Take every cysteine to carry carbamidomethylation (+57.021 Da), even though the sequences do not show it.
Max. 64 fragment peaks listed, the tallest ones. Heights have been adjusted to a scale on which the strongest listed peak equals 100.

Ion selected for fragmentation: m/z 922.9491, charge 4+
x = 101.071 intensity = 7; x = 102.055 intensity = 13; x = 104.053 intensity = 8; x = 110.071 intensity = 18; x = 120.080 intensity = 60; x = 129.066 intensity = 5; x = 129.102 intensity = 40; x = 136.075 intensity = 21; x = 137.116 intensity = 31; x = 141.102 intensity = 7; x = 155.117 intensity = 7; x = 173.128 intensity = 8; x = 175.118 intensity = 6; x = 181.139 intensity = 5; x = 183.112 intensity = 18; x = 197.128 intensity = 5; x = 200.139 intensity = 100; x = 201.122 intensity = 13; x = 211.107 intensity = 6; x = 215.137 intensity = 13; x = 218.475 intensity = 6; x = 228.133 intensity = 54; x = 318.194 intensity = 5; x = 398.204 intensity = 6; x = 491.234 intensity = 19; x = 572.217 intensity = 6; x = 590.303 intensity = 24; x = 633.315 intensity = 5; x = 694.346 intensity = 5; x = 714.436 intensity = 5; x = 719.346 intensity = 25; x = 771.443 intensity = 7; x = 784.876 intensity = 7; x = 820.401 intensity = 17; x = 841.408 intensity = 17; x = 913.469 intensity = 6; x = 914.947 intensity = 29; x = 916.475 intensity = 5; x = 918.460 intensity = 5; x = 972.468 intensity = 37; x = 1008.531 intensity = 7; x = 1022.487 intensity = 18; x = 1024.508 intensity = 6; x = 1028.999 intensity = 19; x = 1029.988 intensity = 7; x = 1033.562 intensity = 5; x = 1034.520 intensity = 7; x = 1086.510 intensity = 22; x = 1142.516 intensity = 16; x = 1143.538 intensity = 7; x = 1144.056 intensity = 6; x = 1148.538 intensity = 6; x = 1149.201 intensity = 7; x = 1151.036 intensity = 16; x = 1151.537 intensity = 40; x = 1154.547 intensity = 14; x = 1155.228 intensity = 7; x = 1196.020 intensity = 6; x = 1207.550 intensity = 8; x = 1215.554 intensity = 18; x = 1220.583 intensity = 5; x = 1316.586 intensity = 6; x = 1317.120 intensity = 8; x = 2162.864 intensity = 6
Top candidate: NLSTATKNLDSLEEDLDFLRDQFTTTEVNMAR as its M+1 isotope
Assignment confidence: 0.90
PTMs: none | Formula: C156H251N43O58S | Calculated mass: 3686.7734 Da | Explained intensity: 66% | Cleavages seen: 15 of 31 | Protein: Prefoldin subunit 3 (VBP1, P61758) | Protein's organism: Homo sapiens | Observed mass: 3687.767 Da (M+1 peak) | Stretches of unproven order: N1-L2, S3-L12, R20-F23, N29-A31
Annotated peaks:
m/z 101.071: Q immonium
m/z 102.055: E immonium
m/z 104.053: M immonium
m/z 120.080: F immonium
m/z 173.128: int LS-CO
m/z 175.118: y1
m/z 183.112: int LS-H2O
m/z 200.139: a2
m/z 201.122: int LS
m/z 211.107: b2-NH3
m/z 228.133: b2
m/z 398.204: b4-H2O
m/z 491.234: y4
m/z 590.303: y5
m/z 694.346: b13++
m/z 719.346: y6
m/z 784.876: y13++
m/z 820.401: y7
m/z 841.408: y14++
m/z 914.947: y15++
m/z 972.468: y16++
m/z 1022.487: y9
m/z 1028.999: y17++
m/z 1086.510: y18++
m/z 1142.516: y19-NH3++
m/z 1151.036: y19++
m/z 1151.537: y10-H2O
m/z 1215.554: y20++

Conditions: Source organism: Homo sapiens. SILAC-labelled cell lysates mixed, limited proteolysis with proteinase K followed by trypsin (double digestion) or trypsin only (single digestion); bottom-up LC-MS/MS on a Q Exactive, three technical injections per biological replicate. Sample conditions: material: cell lysate; method: SILAC, Q Exactive; silac pair: MCF-10A vs MCF-7. Protease for the digest: trypsin. Fragmentation type: HCD.